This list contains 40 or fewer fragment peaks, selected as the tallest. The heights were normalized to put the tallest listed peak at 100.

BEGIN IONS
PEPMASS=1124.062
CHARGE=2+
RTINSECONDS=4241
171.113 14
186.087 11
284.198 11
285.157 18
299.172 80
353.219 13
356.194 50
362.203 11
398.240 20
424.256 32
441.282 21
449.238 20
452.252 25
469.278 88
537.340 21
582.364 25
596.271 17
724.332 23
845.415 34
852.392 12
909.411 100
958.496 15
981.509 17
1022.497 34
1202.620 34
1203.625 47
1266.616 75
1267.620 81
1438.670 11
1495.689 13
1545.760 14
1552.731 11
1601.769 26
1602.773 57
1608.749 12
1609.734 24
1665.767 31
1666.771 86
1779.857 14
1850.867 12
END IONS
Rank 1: IGQVAIGGGGGNPFLGQQM[Oxidation]SSQK, probability 99%
Mods: oxidation on M19
Intensity explained: 76%
Bond coverage: 14 of 22
From protein: AAA+ ATPase domain-containing protein (KIW84_050337, A0A9D5A987)
Protein's organism: Pisum sativum
Observed mass: 2246.109 Da
Order not fixed by the main ion series: I1-G2, G8-N12, P13-F14, S21-K23
Assignments: 171.113 b2, 186.087 int(GQ), 284.198 int(VAI), 285.157 int(GQV), 299.172 b3, 356.194 int(GQVA), 362.203 y3, 398.240 b4, 441.282 a5, 449.238 y4, 452.252 b5-NH3, 469.278 b5, 582.364 b6, 596.271 y5, 724.332 y6, 845.415 y8-CH4SO, 852.392 y7, 909.411 y8, 958.496 y9-CH4SO, 981.509 b12, 1022.497 y9, 1202.620 y11-CH4SO, 1203.625 y11-CH4SO M+1, 1266.616 y11, 1267.620 y11 M+1, 1601.769 y17-CH4SO, 1608.749 y16, 1665.767 y17

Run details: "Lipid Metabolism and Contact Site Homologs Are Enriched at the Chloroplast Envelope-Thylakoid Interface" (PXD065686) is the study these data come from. Organism: Lathyrus oleraceus. Sample conditions: material: chloroplast membrane fraction; extract: sucrose gradient membrane fraction, in-gel tryptic digest. Enzyme: trypsin. The data come from Orbitrap Eclipse.